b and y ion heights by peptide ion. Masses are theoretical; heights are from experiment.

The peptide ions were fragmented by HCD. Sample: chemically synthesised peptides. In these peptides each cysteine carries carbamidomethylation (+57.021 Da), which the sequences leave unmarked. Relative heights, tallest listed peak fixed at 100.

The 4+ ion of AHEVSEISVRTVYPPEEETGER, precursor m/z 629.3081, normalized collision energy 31
175.119 23 y1
209.103 39 b2
219.111 6 b4^2+
304.162 3 y2
338.146 24 b3
361.183 21 y3
437.214 14 b4
462.231 27 y4
473.709 16 y8^2+
522.236 61 y9^2+
523.607 3 b14^3+
554.791 6 b10^2+
591.273 34 y5
598.972 4 b16^3+
605.315 41 b11^2+
621.315 4 y16^3+
653.289 9 b6
654.849 84 b12^2+
720.316 43 y6
736.381 100 b13^2+
766.373 13 b7
769.376 4 y20^3+
784.907 4 b14^2+
849.358 20 y7
853.405 6 b8
874.926 7 y15^2+
946.411 44 y8
952.473 3 b9
1043.464 3 y9
1308.691 4 b12
1471.754 6 b13

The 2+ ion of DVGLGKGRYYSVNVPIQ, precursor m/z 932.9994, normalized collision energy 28
147.076 19 y1
215.103 4 b2
260.160 6 y2
272.124 13 b3
357.213 100 y3
385.208 3 b4
442.230 2 b5
456.282 6 y4
570.325 2 y5
598.807 3 b11^2+
648.341 6 y11^2+
705.362 48 b13^2+
740.899 21 y13^2+
754.896 39 b14^2+
783.447 2 b8
803.423 18 b15^2+
859.965 15 b16^2+
875.486 3 y16^2+
946.510 2 b9
1109.574 4 b10
1196.606 2 b11
1295.674 9 y11
1409.717 7 b13
1480.791 14 y13
1508.786 20 b14

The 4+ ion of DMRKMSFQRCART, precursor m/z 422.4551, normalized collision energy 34
120.066 7 y1
247.075 1 b2
266.139 2 b4^2+
276.167 3 y2
313.492 1 y7^3+
331.659 10 b5^2+
332.171 5 y5^2+
347.204 6 y3
375.175 2 b6^2+
394.195 16 b9^3+
396.201 24 y6^2+
403.176 5 b3
469.735 30 y7^2+
480.915 21 y11^3+
507.234 6 y4
513.251 100 y8^2+
524.595 15 y12^3+
531.271 15 b4
578.771 16 y9^2+
642.819 2 y10^2+

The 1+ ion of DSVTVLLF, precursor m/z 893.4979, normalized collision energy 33
203.066 24 b2
279.170 44 y2
302.135 40 b3
403.182 100 b4
502.251 64 b5
615.335 32 b6

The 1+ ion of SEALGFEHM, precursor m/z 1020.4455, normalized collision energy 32
217.082 12 b2
287.117 100 y2
288.119 33 b3
416.160 26 y3
458.225 7 b5
563.228 8 y4
605.293 7 b6
620.250 31 y5
733.334 16 y6
734.336 7 b7
804.371 13 y7
871.394 14 b8

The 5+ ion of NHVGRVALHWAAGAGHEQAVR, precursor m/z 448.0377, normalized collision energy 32
175.119 39 y1
252.109 29 b2
274.187 9 y2
328.854 5 b9^3+
332.188 4 b6^2+
345.224 21 y3
351.178 9 b3
367.706 12 b7^2+
370.196 32 y6^2+
390.881 9 b10^3+
398.707 29 y7^2+
414.560 11 b11^3+
424.248 21 b8^2+
434.225 21 y8^2+
438.239 4 b12^3+
457.246 9 b13^3+
462.736 62 y9^2+
473.283 45 y4
480.925 2 b14^3+
492.778 45 b9^2+
498.254 100 y10^2+
499.932 4 b15^3+
501.592 4 y14^3+
525.271 9 y15^3+
533.773 71 y11^2+
558.294 5 y16^3+
564.300 7 b5
585.818 4 b10^2+
602.326 64 y5
621.336 7 b11^2+
626.813 9 y12^2+
656.855 4 b12^2+
685.365 7 b13^2+
739.385 12 y6
749.395 4 b15^2+
796.406 20 y7
847.490 43 b8
867.443 5 y8
924.465 9 y9
995.502 4 y10

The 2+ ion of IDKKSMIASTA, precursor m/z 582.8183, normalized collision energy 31
191.103 100 y2
229.118 33 b2
278.135 19 y3
357.213 6 b3
444.255 20 b8^2+
468.763 36 y9^2+
485.308 7 b4
487.771 17 b9^2+
526.276 24 y10^2+
538.294 26 b10^2+
703.381 15 b6
808.423 7 y8
816.465 42 b7
887.502 64 b8
936.518 17 y9
974.534 40 b9
1051.545 13 y10

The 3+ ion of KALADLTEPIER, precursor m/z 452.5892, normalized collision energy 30
175.119 14 y1
257.653 35 y4^2+
304.162 12 y2
313.223 3 b3
357.213 3 b7^2+
384.261 4 b4
417.246 13 y3
499.287 26 b5
514.298 100 y4
612.372 18 b6
643.341 15 y5
713.419 7 b7
744.389 6 y6
842.462 4 b8

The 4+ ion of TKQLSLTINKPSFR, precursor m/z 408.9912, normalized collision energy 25
175.119 4 y1
230.150 5 b2
253.640 5 y4^2+
279.666 6 b5^2+
287.836 1 y7^3+
317.687 4 y5^2+
321.519 5 y8^3+
322.187 2 y2
336.208 2 b6^2+
358.208 7 b3
359.213 2 y9^3+
374.709 31 y6^2+
386.732 1 b7^2+
409.219 17 y3
431.251 36 y7^2+
471.293 8 b4
481.775 100 y8^2+
506.272 62 y4
511.303 4 y13^3+
538.317 30 y9^2+
558.325 20 b5
581.833 8 y10^2+
634.367 12 y5
671.409 5 b6
748.410 27 y6
861.494 3 y7

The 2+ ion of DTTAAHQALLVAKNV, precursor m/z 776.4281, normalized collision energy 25
217.082 4 b2
232.129 27 y2
360.224 53 y3
389.167 6 b4
431.261 73 y4
455.225 3 b9^2+
460.204 8 b5
511.767 17 b10^2+
530.330 28 y5
546.830 14 y10^2+
561.301 16 b11^2+
582.348 5 y11^2+
596.820 9 b12^2+
597.263 19 b6
617.867 7 y12^2+
643.414 14 y6
660.867 13 b13^2+
668.391 11 y13^2+
717.889 100 b14^2+
725.321 22 b7
756.498 6 y7
796.358 26 b8
827.535 9 y8
909.442 51 b9
955.594 12 y9
1022.527 81 b10
1092.652 19 y10
1121.595 97 b11
1163.690 10 y11
1192.632 78 b12
1234.727 4 y12
1320.727 10 b13